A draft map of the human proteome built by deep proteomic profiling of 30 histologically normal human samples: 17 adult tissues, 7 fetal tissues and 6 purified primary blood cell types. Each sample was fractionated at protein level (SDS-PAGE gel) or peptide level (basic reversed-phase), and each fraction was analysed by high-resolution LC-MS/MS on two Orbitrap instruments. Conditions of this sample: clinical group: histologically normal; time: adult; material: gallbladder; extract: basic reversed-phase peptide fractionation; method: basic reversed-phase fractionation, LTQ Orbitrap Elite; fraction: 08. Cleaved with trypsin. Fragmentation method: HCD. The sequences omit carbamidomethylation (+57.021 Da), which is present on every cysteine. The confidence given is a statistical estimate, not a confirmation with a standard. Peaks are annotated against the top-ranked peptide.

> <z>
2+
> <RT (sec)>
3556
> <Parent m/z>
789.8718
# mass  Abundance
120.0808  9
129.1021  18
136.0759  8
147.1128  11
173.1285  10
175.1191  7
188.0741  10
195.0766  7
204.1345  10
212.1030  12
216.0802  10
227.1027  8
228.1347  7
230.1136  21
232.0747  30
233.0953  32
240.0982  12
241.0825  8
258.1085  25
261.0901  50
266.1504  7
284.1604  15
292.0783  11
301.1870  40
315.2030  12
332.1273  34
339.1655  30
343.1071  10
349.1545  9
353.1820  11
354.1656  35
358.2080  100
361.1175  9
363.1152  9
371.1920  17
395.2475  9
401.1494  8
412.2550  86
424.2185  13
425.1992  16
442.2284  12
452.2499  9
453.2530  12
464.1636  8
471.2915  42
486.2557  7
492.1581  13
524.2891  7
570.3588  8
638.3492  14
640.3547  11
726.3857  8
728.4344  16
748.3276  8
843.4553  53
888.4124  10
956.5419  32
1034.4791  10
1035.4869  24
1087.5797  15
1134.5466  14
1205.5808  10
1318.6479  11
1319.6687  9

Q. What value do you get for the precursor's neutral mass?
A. 1577.729 Da, found by subtracting 1.00728 from the m/z and multiplying the difference by 2.

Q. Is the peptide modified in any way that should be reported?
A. Yes, modified as follows: deamidation on N7.

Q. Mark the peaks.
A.
y1-H2O: 129.1021
y1: 147.1128
y2: 204.1345
internal-GPG: 212.1030
internal-AC: 232.0747
a2: 233.0953
b2: 261.0901
y3-NH3: 284.1604
internal-CM: 292.0783
y3: 301.1870
b3: 332.1273
internal-EAC-H2O: 343.1071
y4: 358.2080
internal-EAC: 361.1175
internal-ACM: 363.1152
a4: 464.1636
y5: 471.2915
b4: 492.1581
y6: 570.3588
y8: 728.4344
y9: 843.4553
y10: 956.5419
y11: 1087.5797
y13: 1318.6479

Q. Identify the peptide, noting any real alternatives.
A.
#1 MEACMLN[+0.9840]GTVIGPGK [0.99]

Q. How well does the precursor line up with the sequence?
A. Theoretical m/z 789.8699; mass error +2.5 ppm.

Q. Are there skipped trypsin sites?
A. The peptide contains none.